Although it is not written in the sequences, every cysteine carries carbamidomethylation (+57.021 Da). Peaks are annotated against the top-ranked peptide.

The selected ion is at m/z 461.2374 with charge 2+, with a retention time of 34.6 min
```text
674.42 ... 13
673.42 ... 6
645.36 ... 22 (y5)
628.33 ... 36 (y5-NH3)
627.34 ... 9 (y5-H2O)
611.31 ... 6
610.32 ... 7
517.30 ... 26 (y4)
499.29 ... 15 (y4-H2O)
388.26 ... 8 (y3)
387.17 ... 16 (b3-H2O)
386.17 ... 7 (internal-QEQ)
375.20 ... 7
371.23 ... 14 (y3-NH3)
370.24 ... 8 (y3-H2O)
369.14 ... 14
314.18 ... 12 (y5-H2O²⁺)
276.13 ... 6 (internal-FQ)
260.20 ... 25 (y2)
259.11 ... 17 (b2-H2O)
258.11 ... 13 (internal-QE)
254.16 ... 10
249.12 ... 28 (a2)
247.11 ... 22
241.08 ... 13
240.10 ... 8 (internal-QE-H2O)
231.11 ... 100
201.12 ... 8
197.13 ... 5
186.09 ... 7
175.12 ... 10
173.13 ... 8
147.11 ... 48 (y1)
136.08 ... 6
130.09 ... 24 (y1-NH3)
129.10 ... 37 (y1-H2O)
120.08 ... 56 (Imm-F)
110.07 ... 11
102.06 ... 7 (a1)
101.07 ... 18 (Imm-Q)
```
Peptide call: EFQEQLK
ID confidence: confident
PTMs: none
Monoisotopic mass: 920.4603 Da
Matched intensity: 65%
Taxon: Mus musculus
Neutral mass: 920.460 Da
Order taken from the database: E1-F2

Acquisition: Taxonomy: Mus musculus. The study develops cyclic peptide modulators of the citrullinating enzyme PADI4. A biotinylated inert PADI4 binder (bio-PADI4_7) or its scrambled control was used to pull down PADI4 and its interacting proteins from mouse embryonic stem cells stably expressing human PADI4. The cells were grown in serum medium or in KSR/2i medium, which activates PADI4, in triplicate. Conditions of this sample: strain: E14 mouse embryonic stem cells; material: cell lysate; genotype: stable expression of human PADI4; extract: cyclic peptide pull-down. Protein digestion was performed with trypsin. Precursors were fragmented using HCD; instrument: Q Exactive.